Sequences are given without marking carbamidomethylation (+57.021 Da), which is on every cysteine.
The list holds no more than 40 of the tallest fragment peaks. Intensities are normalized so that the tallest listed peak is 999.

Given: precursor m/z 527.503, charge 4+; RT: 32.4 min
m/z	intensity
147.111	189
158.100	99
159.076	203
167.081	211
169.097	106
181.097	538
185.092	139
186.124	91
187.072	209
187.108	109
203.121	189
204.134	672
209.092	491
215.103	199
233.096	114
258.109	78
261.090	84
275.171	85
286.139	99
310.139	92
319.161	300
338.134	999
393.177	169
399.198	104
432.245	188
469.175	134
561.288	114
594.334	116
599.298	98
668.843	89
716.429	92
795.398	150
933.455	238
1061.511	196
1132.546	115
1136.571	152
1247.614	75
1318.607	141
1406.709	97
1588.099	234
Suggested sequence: EPEMVDAAQANRPHEIDGK
Reliability: fairly confident, 90%
Modifications: none; Formula: C87H139N27O32S; Theoretical neutral mass: 2105.9800 Da; Explained intensity: 61%; Bonds covered: 8 of 18; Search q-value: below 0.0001; Organism: Schistosoma mansoni; Precursor neutral mass: 2105.983 Da
Peaks accounted for: 338.134 is b(3)-H2O, 204.134 is y(2), 209.092 is b(2)-H2O, 319.161 is y(3), 187.072 is int DA, 159.076 is int DA-CO, 215.103 is int VD, 147.111 is y(1), 432.245 is y(4), 1136.571 is y(10), 795.398 is y(7), 469.175 is b(4)-H2O, 233.096 is int EM-CO, 561.288 is y(5), 187.108 is y(2)-NH3, 286.139 is int VDA, 1406.709 is y(13), 186.124 is y(2)-H2O, 261.090 is int EM, 258.109 is int DAA, 1247.614 is y(11)-NH3

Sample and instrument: The sample is from Schistosoma mansoni. The sample: material: esophageal fragment; time: adult, 45 days after mouse infection. Protease used: trypsin.